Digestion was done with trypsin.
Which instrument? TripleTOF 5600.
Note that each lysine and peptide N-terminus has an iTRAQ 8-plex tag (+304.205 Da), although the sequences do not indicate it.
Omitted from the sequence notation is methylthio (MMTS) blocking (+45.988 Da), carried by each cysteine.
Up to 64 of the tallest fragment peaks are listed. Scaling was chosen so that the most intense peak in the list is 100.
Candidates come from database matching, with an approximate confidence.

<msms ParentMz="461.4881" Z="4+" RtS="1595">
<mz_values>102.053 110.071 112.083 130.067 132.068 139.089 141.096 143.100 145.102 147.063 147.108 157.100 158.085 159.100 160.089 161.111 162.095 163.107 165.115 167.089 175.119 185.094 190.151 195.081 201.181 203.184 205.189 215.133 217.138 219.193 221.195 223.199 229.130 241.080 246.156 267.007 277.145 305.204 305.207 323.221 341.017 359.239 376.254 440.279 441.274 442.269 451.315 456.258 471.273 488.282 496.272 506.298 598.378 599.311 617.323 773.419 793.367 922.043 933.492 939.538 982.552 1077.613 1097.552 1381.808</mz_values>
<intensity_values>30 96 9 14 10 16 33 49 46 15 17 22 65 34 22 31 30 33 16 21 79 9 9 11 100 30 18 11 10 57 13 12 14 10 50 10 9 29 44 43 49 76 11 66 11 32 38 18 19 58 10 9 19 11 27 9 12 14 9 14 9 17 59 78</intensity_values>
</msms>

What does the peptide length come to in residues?
Peptide length = 13 residues.

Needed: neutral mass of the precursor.
1841.923 Da, found by subtracting 1.00728 from the m/z and multiplying the difference by 4.

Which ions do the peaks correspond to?
175.119 = y1, 246.156 = y2, 359.239 = y3, 488.282 = y4, 617.323 = y5, 442.269 = b1, 598.378 = b2, 456.258 = b5^2+, 982.552 = b6, 1097.552 = b7, 229.130 = y2-17, 599.311 = y5-18, 102.053 = imm. E, 110.071 = imm. H

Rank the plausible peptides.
{"HRPSEADEEELAR": "99%"}

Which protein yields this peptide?
AP-3 complex subunit delta-1 (AP3D1, O14617), residues 655 to 667.

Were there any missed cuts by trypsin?
Zero missed sites.